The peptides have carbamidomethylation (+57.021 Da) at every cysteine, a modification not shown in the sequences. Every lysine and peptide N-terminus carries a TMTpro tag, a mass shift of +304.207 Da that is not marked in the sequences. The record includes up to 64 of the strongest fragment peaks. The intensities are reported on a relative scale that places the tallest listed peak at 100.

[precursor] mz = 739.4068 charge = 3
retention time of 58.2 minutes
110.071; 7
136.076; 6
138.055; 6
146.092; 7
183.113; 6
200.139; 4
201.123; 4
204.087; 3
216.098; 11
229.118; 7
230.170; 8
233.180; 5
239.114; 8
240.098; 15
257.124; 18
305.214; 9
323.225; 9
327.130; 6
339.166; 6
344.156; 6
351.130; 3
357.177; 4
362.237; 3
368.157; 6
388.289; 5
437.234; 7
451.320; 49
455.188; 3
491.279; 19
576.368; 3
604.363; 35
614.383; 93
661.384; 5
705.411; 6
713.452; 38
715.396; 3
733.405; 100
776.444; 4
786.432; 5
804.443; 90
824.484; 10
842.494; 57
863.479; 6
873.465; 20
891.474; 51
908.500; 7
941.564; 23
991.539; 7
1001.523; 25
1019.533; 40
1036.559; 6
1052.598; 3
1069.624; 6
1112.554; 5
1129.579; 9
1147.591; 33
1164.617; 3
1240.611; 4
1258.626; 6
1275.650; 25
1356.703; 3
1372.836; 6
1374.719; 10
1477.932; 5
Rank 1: GELEASQQQVEVYK
How sure: 99%
Modifications: only the fixed ones | Calculated mass: 2215.1982 Da | Intensity explained: 85% | Bond coverage: 13 of 13 | Source protein: GRIP and coiled-coil domain-containing protein 2 (Gcc2, D3ZZL9) | Location: 1242-1255 | Observed mass: 2215.199 Da | Order not shown by the fragments: none
Peak labels:
110.071; 7 [n/a]
136.076; 6 [immonium Y]
138.055; 6 [n/a]
146.092; 7 [n/a]
183.113; 6 [n/a]
200.139; 4 [n/a]
201.123; 4 [internal VE-28]
204.087; 3 [n/a]
216.098; 11 [internal SQ]
229.118; 7 [internal VE]
230.170; 8 [n/a]
233.180; 5 [n/a]
239.114; 8 [n/a]
240.098; 15 [n/a]
257.124; 18 [internal QQ]
305.214; 9 [whole tag]
323.225; 9 [n/a]
327.130; 6 [n/a]
339.166; 6 [internal QVE-18]
344.156; 6 [internal SQQ]
351.130; 3 [n/a]
357.177; 4 [internal QVE]
362.237; 3 [b1]
368.157; 6 [n/a]
388.289; 5 [n/a]
437.234; 7 [n/a]
451.320; 49 [y1]
455.188; 3 [n/a]
491.279; 19 [b2]
576.368; 3 [a3]
604.363; 35 [b3]
614.383; 93 [y2]
661.384; 5 [n/a]
705.411; 6 [a4]
713.452; 38 [y3]
715.396; 3 [b4-18]
733.405; 100 [b4]
776.444; 4 [a5]
786.432; 5 [b5-18]
804.443; 90 [b5]
824.484; 10 [y4-18]
842.494; 57 [y4]
863.479; 6 [y12^2]
873.465; 20 [b6-18]
891.474; 51 [b6]
908.500; 7 [n/a]
941.564; 23 [y5]
991.539; 7 [a7]
1001.523; 25 [b7-18]
1019.533; 40 [b7]
1036.559; 6 [n/a]
1052.598; 3 [y6-17]
1069.624; 6 [y6]
1112.554; 5 [n/a]
1129.579; 9 [b8-18]
1147.591; 33 [b8]
1164.617; 3 [n/a]
1240.611; 4 [n/a]
1258.626; 6 [b9-17]
1275.650; 25 [b9]
1356.703; 3 [b10-18]
1372.836; 6 [n/a]
1374.719; 10 [b10]
1477.932; 5 [n/a]

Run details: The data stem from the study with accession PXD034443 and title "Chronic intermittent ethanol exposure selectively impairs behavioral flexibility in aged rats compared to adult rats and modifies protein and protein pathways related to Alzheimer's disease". In terms of species, the sample is from Rattus norvegicus. Sample details: material: hippocampus; time: aged (70 weeks old at start); tmt mix: ethanol gavage and water gavage rats; fraction: 16. The protein sample was treated with trypsin for digestion. Measurements were performed with Q Exactive HF as the instrument.